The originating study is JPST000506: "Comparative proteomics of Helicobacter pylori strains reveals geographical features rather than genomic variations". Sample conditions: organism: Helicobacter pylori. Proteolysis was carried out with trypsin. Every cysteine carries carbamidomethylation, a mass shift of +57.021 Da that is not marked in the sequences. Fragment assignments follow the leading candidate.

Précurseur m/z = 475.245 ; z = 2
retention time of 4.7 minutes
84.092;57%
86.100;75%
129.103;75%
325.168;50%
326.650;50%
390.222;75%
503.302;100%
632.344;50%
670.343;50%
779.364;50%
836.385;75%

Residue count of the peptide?
Number of residues: 9.

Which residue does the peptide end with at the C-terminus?
Arginine, i.e. R.

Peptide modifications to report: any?
Yes; oxidation on M3.

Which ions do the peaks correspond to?
y5: 503.302
y8: 836.385
y7: 779.364
y6: 632.344

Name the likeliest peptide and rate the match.
LGM(ox)EIGSAR, probability 0.99

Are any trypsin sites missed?
No missed cleavages.

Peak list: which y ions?
y5, y6, y7 and y8.